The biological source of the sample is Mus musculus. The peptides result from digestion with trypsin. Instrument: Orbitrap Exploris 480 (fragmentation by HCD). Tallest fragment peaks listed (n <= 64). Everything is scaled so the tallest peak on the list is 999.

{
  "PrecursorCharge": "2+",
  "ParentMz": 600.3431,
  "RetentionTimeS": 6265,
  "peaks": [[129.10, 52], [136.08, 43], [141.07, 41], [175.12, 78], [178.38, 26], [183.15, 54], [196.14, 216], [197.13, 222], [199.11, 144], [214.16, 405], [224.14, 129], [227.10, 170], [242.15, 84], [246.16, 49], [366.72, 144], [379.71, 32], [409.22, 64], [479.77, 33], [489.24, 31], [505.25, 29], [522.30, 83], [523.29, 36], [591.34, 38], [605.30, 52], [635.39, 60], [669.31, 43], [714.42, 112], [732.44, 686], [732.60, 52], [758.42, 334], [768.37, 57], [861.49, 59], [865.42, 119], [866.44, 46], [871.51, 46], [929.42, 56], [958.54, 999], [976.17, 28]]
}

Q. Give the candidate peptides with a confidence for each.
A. QLPEPLISFR (prob. 0.99)

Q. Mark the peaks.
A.
| m/z | ion |
|---|---|
| 175.12 | y1 |
| 409.22 | y3 |
| 522.30 | y4 |
| 635.39 | y5 |
| 732.44 | y6 |
| 366.72 | y6 2+ |
| 861.49 | y7 |
| 958.54 | y8 |
| 479.77 | y8 2+ |
| 242.15 | b2 |
| 224.14 | b2-H2O |
| 214.16 | a2 |
| 591.34 | p-H2O 2+ |
| 199.11 | int PE-CO |
| 227.10 | int PE |

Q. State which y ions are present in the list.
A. y1, y3, y4, y5, y6, y7 and y8.

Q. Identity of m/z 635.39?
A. That peak, m/z 635.39, is y5: the last 5 residues (LISFR), charge 1+.

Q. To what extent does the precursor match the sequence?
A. The m/z should be 600.3428 in theory, so the error is +0.5 ppm.